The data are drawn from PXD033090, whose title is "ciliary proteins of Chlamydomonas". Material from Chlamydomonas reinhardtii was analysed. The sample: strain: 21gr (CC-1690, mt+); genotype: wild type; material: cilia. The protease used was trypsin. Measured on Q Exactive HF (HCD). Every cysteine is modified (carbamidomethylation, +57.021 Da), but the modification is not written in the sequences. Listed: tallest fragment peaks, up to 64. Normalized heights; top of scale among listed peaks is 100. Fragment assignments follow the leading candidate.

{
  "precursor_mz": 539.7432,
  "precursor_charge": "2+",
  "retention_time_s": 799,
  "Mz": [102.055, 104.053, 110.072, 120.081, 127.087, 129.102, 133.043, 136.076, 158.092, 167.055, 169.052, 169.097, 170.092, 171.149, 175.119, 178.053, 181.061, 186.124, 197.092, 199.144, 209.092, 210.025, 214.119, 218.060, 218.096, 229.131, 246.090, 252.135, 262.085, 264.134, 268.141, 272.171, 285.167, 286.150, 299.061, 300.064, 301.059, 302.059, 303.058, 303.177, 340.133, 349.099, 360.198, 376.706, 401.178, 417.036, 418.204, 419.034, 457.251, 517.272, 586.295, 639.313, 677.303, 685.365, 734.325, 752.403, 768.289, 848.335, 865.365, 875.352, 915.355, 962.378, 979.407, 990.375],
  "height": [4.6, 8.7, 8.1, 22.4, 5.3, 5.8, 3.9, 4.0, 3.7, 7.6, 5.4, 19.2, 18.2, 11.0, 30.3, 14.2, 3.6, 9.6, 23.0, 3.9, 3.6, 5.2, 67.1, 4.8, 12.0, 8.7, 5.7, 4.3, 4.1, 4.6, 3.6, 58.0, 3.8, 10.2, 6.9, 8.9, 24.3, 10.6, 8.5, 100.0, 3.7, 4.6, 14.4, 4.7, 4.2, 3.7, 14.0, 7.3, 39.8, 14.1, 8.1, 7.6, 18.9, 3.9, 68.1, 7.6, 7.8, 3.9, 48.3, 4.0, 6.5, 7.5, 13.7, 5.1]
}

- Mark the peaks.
  104.053 (imm(M)) | 133.043 (imm(C(cam))) | 158.092 (y1-NH3+) | 175.119 (y1+) | 186.124 (a2+) | 197.092 (b2-NH3+) | 214.119 (b2+) | 218.060 (internal GC) | 218.096 (internal NM-CO) | 246.090 (internal NM) | 285.167 (y2-H2O+) | 286.150 (y2-NH3+) | 303.177 (y2+) | 349.099 (internal MGC) | 401.178 (y3-NH3+) | 418.204 (y3+) | 517.272 (y4+) | 677.303 (y5+) | 734.325 (y6+) | 848.335 (y7-NH3+) | 865.365 (y7+) | 962.378 (y8-NH3+) | 979.407 (y8+)

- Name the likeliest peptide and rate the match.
    VNMGCVDQR (99%)

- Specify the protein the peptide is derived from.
  Ubiquitin-conjugating enzyme E2 isoform (UBCX, Q8VZX3), residues 82 to 90.

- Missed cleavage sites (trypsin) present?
  Zero missed sites.

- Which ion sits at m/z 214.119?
  At m/z 214.119 the ion is b2+, which denotes the first 2 residues (VN), charge 1+.

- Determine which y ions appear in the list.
  y1, y2, y3, y4, y5, y6, y7 and y8.